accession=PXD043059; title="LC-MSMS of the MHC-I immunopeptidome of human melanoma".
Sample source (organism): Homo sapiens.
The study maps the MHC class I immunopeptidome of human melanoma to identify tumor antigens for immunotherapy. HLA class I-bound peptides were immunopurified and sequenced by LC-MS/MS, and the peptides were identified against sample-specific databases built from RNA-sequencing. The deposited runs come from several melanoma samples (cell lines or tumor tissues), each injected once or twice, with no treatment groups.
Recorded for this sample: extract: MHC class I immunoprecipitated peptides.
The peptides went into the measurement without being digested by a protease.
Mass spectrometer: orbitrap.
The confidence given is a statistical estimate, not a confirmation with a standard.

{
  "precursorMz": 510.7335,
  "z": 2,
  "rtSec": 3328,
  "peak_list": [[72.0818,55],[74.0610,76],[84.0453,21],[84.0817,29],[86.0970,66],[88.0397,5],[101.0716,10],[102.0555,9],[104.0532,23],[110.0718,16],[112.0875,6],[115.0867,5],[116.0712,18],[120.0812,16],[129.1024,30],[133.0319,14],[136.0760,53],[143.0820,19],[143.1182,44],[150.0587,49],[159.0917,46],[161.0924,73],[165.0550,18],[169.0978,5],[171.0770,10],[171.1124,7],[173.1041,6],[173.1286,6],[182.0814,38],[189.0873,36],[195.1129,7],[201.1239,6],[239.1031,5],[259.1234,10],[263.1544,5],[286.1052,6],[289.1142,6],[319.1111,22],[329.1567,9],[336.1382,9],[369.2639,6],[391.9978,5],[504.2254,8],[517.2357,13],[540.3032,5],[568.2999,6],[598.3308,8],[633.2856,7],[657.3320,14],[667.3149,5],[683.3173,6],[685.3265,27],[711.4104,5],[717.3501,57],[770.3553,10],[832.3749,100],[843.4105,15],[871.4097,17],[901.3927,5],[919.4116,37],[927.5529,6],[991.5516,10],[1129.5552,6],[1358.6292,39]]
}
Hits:
#1 TSDGRPAWM: 0.99
PTMs: none
Calculated monoisotopic mass: 1019.4495 Da
Precursor error: +2.9 ppm
Backbone bonds with an ion: 6 of 8
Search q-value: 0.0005
Protein: Cytoplasmic dynein 1 heavy chain 1 (DYNC1H1, Q14204)
Position in protein: 4369-4377
Species: Homo sapiens
Order taken from the database: G4-R5, P6-A7
Fragment assignments: {"74.0610": "a1", "88.0397": "immonium D", "104.0532": "immonium M", "112.0875": "immonium R-NH3", "150.0587": "y1", "159.0917": "immonium W", "161.0924": "a2", "169.0978": "PA internal", "171.0770": "b2-H2O", "189.0873": "b2", "259.1234": "b5²⁺", "286.1052": "b3-H2O", "329.1567": "DGR internal", "336.1382": "y2", "504.2254": "y4", "517.2357": "b5", "657.3320": "a7", "667.3149": "b7-H2O", "685.3265": "b7", "717.3501": "y6", "832.3749": "y7", "843.4105": "a8", "871.4097": "b8", "901.3927": "y8-H2O", "919.4116": "y8"}